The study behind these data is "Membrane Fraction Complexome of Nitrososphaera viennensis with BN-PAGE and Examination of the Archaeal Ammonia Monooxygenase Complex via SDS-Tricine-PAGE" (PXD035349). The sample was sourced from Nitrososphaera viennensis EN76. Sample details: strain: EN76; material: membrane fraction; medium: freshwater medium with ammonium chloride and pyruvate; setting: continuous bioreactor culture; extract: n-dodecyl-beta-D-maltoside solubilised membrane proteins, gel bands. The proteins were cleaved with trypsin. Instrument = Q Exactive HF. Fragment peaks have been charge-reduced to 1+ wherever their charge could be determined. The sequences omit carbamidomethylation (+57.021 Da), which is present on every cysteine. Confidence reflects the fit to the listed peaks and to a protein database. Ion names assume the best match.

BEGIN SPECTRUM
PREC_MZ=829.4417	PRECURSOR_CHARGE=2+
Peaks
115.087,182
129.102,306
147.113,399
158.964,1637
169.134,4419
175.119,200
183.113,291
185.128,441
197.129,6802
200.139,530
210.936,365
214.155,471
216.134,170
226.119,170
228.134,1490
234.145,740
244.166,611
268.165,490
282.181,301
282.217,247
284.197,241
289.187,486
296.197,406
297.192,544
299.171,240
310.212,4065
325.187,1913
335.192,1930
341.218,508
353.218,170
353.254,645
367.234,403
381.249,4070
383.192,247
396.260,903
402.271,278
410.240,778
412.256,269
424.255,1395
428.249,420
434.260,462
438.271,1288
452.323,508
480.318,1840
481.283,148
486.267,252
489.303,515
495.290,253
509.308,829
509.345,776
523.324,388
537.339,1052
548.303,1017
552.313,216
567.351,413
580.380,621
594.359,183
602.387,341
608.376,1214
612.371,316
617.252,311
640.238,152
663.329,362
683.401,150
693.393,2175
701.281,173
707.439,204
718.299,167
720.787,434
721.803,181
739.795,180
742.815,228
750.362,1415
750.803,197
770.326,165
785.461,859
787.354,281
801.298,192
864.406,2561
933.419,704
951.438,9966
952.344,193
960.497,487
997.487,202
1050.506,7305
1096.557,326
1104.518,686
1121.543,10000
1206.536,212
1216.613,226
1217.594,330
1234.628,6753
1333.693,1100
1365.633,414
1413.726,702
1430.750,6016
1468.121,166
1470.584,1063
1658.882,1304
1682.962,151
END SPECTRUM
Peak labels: 147.113 y1, 234.145 y2, 335.192 y3, 434.260 y4, 548.303 y5, 663.329 y6, 750.362 y7, 864.406 y8, 951.438 y9, 1050.506 y10, 1121.543 y11, 1234.628 y12, 1333.693 y13, 1430.750 y14, 228.134 b3, 325.187 b4, 424.255 b5, 537.339 b6, 608.376 b7, 707.439 b8, 129.102 y1-H2O, 216.134 y2-H2O, 933.419 y9-H2O, 1104.518 y11-NH3, 1216.613 y12-H2O, 1217.594 y12-NH3, 1413.726 y14-NH3, 200.139 a3, 297.192 a4, 396.260 a5, 509.345 a6, 580.380 a7, 169.134 int(VP-CO), 185.128 int(IA), 197.129 int(VP), 284.197 int(VIA), 296.197 int(VPV), 310.212 int(PVI), 353.218 int(GVPV), 381.249 int(PVIA), 480.318 int(PVIAV), 567.351 int(PVIAVS)
Peptide: AGVPVIAVSNSDNVTSK, probability 99%
Chemical formula: C70H120N20O26; Neutral mass: 1656.869 Da